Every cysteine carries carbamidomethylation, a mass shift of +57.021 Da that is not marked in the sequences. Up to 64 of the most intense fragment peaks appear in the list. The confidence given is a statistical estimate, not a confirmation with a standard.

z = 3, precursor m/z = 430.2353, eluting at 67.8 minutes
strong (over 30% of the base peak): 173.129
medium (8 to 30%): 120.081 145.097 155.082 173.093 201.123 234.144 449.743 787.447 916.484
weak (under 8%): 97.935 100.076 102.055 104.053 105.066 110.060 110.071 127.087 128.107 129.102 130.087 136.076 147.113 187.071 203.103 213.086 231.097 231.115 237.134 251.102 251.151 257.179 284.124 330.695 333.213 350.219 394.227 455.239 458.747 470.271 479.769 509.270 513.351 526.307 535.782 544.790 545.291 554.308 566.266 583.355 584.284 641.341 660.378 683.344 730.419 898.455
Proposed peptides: {"SIATEGFLHVSK": "99%"}
PTMs: none
Mass error: +1.4 ppm
Cleavages seen: 10 of 11
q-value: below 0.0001
Neutral mass: 1287.684 Da
Stretches of unproven order: S1-I2
Annotated peaks: imm(E) = 102.055; imm(H) = 110.071; imm(F) = 120.081; y1-H2O = 129.102; y1-NH3 = 130.087; int. AT-CO = 145.097; y1 = 147.113; int. AT-H2O = 155.082; int. AT = 173.093; a2 = 173.129; int. EG = 187.071; b2 = 201.123; int. TE-CO = 203.103; int. TE-H2O = 213.086; int. TE = 231.097; y2 = 234.144; int. HV = 237.134; int. LH = 251.151; y3 = 333.213; int. LHV = 350.219; y7++ = 394.227; y8-H2O++ = 449.743; int. GFLH = 455.239; y8++ = 458.747; y4 = 470.271; y9++ = 509.270; y10-H2O++ = 535.782; y10++ = 544.790; y10++ 13C = 545.291; y5 = 583.355; y6 = 730.419; y7 = 787.447; y8 = 916.484

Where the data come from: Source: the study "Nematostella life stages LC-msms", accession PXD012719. The sample was taken from Nematostella vectensis. The peptides come from proteins digested with trypsin. Acquisition: HCD on Q Exactive.